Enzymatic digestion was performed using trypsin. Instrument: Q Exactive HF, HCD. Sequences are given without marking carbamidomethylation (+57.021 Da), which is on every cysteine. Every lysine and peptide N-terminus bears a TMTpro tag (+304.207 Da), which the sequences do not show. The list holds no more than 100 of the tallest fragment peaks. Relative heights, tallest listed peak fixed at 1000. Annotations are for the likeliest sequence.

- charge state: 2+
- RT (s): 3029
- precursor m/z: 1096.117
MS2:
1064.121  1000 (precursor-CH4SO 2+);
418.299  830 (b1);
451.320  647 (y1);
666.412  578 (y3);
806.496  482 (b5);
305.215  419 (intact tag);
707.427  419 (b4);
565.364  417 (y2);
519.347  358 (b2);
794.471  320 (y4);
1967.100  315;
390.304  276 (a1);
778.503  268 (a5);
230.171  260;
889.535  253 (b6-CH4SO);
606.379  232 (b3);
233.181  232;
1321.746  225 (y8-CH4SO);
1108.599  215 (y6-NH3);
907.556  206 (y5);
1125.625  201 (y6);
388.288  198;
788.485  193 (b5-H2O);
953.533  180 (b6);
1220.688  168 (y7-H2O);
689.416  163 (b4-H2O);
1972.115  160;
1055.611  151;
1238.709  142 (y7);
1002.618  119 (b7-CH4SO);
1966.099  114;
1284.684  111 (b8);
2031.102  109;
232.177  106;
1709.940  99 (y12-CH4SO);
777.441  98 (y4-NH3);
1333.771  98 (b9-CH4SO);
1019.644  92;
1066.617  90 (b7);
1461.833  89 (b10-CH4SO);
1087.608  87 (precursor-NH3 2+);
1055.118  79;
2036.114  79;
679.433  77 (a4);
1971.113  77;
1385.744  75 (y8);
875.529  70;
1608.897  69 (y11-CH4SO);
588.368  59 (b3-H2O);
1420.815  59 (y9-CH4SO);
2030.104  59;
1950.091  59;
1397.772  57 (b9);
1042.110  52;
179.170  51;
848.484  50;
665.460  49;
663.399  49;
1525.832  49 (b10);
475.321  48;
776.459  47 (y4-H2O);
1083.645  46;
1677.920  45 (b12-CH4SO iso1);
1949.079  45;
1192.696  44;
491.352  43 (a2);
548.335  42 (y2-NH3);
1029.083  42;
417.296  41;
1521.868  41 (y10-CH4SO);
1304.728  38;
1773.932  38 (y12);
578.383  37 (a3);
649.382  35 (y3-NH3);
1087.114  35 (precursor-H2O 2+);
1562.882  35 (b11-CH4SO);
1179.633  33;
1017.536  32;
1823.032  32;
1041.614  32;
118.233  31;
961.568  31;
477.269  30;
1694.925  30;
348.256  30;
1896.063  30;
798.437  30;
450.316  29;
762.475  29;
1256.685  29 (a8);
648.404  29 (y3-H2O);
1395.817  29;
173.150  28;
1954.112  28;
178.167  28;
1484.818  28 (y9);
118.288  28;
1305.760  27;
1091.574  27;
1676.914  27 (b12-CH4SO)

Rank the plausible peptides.
LTSTVM(+15.99)LW(+31.99)LQTNK
Match confidence: probable, 90%